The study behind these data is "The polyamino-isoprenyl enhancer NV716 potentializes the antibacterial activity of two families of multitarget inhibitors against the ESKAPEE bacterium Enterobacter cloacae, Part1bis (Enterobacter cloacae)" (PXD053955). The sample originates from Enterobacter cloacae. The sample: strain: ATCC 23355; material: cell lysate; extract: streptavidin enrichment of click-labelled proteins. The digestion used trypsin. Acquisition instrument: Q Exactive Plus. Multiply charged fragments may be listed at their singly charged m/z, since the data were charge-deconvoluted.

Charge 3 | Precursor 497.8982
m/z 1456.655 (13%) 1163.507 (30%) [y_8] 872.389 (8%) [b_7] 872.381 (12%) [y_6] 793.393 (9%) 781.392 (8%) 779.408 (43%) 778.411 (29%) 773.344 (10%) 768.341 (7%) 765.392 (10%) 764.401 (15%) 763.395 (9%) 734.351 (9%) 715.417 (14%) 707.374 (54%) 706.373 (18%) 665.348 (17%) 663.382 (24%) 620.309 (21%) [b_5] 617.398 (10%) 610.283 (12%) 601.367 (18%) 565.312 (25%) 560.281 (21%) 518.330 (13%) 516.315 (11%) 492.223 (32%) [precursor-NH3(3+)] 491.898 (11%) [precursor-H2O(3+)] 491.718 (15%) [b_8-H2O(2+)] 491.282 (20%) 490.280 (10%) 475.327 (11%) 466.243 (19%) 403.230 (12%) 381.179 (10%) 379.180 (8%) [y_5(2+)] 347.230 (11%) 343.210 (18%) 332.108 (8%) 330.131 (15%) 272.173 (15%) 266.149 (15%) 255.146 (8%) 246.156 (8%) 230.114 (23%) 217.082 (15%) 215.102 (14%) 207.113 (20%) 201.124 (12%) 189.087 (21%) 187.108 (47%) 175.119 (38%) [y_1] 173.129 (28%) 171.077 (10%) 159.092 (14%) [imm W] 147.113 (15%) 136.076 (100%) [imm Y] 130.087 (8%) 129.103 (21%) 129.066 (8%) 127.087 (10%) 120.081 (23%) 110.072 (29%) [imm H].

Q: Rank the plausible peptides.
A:
* QSLYQDHQWMR (0.99)